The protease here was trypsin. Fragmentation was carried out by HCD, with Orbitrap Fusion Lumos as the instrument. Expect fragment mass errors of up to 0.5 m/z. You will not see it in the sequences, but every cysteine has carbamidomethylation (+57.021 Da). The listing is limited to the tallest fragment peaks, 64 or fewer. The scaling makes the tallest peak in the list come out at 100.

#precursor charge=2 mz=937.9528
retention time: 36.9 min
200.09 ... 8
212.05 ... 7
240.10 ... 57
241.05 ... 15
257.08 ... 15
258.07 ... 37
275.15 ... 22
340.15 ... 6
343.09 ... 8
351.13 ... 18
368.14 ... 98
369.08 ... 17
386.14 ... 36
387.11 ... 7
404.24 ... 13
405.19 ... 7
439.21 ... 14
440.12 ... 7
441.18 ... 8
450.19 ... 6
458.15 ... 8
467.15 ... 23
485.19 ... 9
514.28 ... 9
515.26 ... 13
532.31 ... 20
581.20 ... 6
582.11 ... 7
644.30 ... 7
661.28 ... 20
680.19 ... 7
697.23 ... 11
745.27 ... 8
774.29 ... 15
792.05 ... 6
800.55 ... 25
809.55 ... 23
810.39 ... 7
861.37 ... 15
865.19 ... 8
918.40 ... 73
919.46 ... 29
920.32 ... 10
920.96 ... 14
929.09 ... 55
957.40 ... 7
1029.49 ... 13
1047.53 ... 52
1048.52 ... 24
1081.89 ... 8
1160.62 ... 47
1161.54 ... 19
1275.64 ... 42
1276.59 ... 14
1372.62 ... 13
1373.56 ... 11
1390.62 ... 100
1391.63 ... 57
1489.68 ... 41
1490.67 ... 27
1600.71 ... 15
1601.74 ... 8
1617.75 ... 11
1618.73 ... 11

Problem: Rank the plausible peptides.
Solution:
* EQQVDDLEGSLEQEKK - confident, 99%

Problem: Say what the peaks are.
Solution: b2-18 = 240.10; y2-18 = 257.08; b2 = 258.07; y2 = 275.15; b3-18 = 368.14; b3 = 386.14; y3 = 404.24; b4-18 = 467.15; b4 = 485.19; y4-18 = 514.28; y4-17 or y9-18(2+) = 515.26; y4 = 532.31; b5-18 = 582.11; y5-17 = 644.30; y5 = 661.28; b6-18 = 697.23; y13(2+) = 745.27; y6 = 774.29; y14(2+) = 809.55; y7 = 861.37; y8 = 918.40; y8 13C = 919.46; p-18(2+) = 929.09; b8 = 957.40; y9-18 = 1029.49; y9 = 1047.53; y9 13C = 1048.52; y10 = 1160.62; y10 13C = 1161.54; y11 = 1275.64; y11 13C = 1276.59; y12-18 = 1372.62; y12 = 1390.62; y12 13C = 1391.63; y13 = 1489.68; y13 13C = 1490.67; b14 or y14-17 = 1600.71; y14 = 1617.75; y14 13C = 1618.73

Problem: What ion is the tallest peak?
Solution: m/z 1390.62 is labelled y12, which refers to the last 12 residues (DDLEGSLEQEKK), charge 1+.